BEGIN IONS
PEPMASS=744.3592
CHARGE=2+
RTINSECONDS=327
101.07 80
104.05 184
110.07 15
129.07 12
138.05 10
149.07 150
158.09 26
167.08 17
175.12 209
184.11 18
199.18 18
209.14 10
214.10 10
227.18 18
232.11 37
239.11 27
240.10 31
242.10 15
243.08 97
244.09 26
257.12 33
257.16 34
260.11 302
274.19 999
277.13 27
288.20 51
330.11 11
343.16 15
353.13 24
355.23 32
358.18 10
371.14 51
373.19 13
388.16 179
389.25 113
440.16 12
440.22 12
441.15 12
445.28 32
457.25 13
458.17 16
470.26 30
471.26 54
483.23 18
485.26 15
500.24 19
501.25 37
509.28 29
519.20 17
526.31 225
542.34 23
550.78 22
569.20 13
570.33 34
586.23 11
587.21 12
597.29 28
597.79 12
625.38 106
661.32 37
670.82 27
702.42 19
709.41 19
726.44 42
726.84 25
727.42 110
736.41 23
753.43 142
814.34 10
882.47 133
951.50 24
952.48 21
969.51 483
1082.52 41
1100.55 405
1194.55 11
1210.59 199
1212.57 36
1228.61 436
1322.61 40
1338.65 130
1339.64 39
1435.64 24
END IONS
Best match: MQQMSEQVHTLR
Confidence: firm
Modifications: none | Formula: C60H102N20O20S2 | Calculated monoisotopic mass: 1486.7021 Da | Precursor mass error: +1.2 ppm | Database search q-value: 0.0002 | Precursor neutral mass: 1486.704 Da
Matched peaks:
  175.12 y1
  288.20 y2
  389.25 y3
  526.31 y4
  625.38 y5
  753.43 y6
  882.47 y7
  969.51 y8
  485.26 y8 2+
  1100.55 y9
  550.78 y9 2+
  1228.61 y10
  260.11 b2
  388.16 b3
  519.20 b4
  158.09 y1-NH3
  509.28 y4-NH3
  736.41 y6-NH3
  951.50 y8-H2O
  952.48 y8-NH3
  1210.59 y10-H2O
  1338.65 y11-H2O
  1339.64 y11-NH3
  242.10 b2-H2O
  243.08 b2-NH3
  371.14 b3-NH3
  232.11 a2
  239.11 int. HT
  257.12 int. QQ
  101.07 imm. Q
  104.05 imm. M
  110.07 imm. H

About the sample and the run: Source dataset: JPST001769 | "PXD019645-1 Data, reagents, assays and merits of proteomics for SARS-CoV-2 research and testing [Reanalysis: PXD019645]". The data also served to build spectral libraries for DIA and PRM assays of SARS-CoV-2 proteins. Cleavage enzyme: trypsin. Tandem mass spectra were obtained on Orbitrap Fusion Lumos.